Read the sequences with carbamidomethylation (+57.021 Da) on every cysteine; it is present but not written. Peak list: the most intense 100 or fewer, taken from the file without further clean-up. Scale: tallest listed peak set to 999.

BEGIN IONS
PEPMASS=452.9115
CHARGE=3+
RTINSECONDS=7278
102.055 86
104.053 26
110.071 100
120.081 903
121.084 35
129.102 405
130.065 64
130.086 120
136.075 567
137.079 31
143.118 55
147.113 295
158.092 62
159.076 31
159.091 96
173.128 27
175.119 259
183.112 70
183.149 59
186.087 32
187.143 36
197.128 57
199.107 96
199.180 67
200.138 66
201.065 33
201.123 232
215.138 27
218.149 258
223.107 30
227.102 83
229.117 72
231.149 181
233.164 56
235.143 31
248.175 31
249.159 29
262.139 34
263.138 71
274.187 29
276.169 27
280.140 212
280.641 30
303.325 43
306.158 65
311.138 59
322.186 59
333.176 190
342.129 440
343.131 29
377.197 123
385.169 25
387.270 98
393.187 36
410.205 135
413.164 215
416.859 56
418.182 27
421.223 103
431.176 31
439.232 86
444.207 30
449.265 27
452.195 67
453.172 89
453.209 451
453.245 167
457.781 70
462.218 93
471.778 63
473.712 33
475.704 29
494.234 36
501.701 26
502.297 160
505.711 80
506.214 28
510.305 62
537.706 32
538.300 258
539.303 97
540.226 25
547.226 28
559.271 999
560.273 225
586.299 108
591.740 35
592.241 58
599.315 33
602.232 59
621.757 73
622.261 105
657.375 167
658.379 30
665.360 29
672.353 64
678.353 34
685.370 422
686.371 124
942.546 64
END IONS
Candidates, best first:
1. KFYVFLPEDAK (prob. 99%)
PTMs: none
Chemical formula: C67H97N13O17
Theoretical neutral mass: 1355.7125 Da
Error: +0.1 ppm
Order taken from the database: K1-F2
Annotation:
102.055 → immonium E
120.081 → immonium F
121.084 → immonium F+i
129.102 → y1-H2O
130.086 → y1-NH3
136.075 → immonium Y
137.079 → immonium Y+i
147.113 → y1
199.107 → internal PE-CO
200.138 → y2-H2O
201.123 → y2-NH3
218.149 → y2
227.102 → internal PE
235.143 → internal YV-CO
248.175 → a2
263.138 → internal YV
276.169 → b2
280.140 → y5²⁺
280.641 → y5²⁺+i
311.138 → internal FY
333.176 → y3
342.129 → internal PED
343.131 → internal PED+i
410.205 → internal FYV
413.164 → internal PEDA
421.223 → b3-H2O
439.232 → b3
444.207 → y4-H2O
462.218 → y4
510.305 → a4
538.300 → b4
539.303 → b4+i
559.271 → y5
560.273 → y5+i
657.375 → a5
658.379 → a5+i
672.353 → y6
685.370 → b5
686.371 → b5+i

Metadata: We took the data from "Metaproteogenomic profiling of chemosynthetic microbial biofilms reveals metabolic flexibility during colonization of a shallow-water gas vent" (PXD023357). Protein digestion was performed with trypsin.